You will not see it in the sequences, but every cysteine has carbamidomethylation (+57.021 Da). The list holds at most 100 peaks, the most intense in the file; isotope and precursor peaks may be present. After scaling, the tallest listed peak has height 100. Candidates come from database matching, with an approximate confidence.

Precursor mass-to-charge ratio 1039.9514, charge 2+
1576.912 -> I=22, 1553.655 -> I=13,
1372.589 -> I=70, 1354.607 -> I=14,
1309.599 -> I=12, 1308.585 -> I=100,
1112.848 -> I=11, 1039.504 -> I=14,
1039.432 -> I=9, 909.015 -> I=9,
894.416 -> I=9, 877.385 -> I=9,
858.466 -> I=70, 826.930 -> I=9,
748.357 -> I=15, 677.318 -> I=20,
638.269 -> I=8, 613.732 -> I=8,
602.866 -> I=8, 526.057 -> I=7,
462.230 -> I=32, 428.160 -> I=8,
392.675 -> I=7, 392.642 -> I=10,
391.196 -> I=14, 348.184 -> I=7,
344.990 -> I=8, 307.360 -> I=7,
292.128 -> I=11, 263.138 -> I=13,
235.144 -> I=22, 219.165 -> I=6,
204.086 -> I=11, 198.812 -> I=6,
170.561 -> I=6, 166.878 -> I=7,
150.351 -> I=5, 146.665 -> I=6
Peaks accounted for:
348.18 y4
677.32 y9
748.36 y10 +A
877.39 y11 +E
638.27 y15 2+
1372.59 y16 +P
263.14 b2 +VY
391.20 b3 +Q
462.23 b4 +A
1308.59 y16-CH4SO
235.14 a2
1309.60 y16-CH4SO isotope
Peptide candidates:
#1 VYQAGGMPGGM[+15.9949]HEASGAGGGSGK (90%)
Monoisotopic mass: 2077.8946 Da | Error: -3.0 ppm | Share of listed intensity explained: 52% | Cleavages seen: 9 of 22 | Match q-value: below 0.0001 | Order taken from the database: V1-Y2, G5-M7, G9-H12, S15-G19, G20-K23

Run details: Taxon: Schistosoma mansoni. Experimental condition: material: esophageal fragment of adult worm; time: adult, 45 days after mouse infection. Proteolysis: trypsin. The spectra were recorded on Q Exactive HF.